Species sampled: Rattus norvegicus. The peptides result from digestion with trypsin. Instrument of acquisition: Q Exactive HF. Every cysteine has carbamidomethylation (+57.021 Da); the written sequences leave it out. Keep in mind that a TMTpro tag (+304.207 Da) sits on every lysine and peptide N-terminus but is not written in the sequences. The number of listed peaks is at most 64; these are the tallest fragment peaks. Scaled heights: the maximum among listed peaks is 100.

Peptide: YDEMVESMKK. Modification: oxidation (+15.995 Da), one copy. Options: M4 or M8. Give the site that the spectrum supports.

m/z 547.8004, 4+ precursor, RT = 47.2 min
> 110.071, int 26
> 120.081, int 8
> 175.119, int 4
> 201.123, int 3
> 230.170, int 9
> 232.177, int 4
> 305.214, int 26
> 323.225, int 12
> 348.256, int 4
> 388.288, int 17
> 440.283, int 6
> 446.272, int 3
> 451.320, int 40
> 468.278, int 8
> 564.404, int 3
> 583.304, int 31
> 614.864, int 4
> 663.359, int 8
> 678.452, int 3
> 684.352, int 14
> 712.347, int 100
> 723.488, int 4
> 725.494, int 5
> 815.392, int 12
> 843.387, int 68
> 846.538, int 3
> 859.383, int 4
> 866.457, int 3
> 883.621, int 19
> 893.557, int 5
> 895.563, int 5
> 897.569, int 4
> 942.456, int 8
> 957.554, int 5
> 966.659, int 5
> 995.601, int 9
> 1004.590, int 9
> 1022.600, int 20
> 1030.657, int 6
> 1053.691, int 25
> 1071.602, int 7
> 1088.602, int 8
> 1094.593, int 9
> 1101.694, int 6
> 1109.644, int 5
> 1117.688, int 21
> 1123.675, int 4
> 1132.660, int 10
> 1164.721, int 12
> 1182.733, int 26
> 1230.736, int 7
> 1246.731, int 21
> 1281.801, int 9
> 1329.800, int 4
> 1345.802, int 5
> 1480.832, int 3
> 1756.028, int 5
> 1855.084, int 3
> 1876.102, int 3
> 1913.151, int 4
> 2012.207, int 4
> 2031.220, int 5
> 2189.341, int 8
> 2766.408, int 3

site: M8 | peptide: YDEMVESM[+15.9949]KK. Putting the modification on M8 matches b4 at 843.387, y4 at 1117.688 and y5 at 1246.731; putting it on M4 does not.

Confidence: confident
Explained peaks: 451.320 = y1, 883.621 = y2, 1030.657 = y3, 1117.688 = y4, 1246.731 = y5, 1345.802 = y6, 468.278 = b1, 583.304 = b2, 712.347 = b3, 843.387 = b4, 942.456 = b5, 966.659 = y3-CH4SO, 1053.691 = y4-CH4SO, 1182.733 = y5-CH4SO, 614.864 = y5-H2O²⁺, 1281.801 = y6-CH4SO, 440.283 = a1, 684.352 = a3, 815.392 = a4, 1094.593 = precursor²⁺, 305.214 = whole tag